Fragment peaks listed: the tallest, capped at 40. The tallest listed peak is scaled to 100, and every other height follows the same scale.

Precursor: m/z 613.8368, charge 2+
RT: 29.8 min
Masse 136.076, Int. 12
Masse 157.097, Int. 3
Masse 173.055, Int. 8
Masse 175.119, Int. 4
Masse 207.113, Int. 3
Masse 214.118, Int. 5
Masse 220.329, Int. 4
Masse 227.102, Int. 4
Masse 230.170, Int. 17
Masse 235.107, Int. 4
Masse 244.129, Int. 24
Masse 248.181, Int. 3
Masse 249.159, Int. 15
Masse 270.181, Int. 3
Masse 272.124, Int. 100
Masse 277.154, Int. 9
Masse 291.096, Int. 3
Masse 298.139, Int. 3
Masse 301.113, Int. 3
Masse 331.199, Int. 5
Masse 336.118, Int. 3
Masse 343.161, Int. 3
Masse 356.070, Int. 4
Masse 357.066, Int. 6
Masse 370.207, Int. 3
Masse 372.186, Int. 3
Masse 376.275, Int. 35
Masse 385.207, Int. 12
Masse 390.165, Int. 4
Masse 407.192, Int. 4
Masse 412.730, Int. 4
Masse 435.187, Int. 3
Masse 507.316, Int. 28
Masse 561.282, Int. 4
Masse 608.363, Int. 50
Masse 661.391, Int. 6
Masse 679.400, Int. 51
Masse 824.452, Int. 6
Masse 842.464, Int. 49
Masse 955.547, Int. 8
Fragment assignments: 376.275 y1, 507.316 y2, 608.363 y3, 679.400 y4, 842.464 y5, 955.547 y6, 173.055 b2, 272.124 b3, 385.207 b4, 661.391 y4-H2O, 331.199 y4-H2O^2, 824.452 y5-H2O, 412.730 y5-H2O^2, 244.129 a3, 157.097 internal GV, 207.113 internal YA-CO, 235.107 internal YA, 249.159 internal IY-CO, 270.181 internal GVI, 277.154 internal IY, 136.076 imm Y, 230.170 cleaved tag
Leading candidate: DGVIYATMK(tmt) - 99%
PTMs: a TMT 6/10/11-plex tag on K9 | Molecular formula: C52[13C]4H92N11[15N]O16S | Monoisotopic mass: 1225.6580 Da | Precursor error: +0.9 ppm | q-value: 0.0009 | Organism: Oceanidesulfovibrio marinus | Order not fixed by the main ion series: D1-G2

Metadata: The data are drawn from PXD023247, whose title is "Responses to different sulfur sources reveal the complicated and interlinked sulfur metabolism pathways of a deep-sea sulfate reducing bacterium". Species sampled: Oceanidesulfovibrio marinus. Sample conditions: run type: fraction series; strain: CS1; material: cells. Cleaved with trypsin. Run on Q Exactive Plus, fragmented with HCD.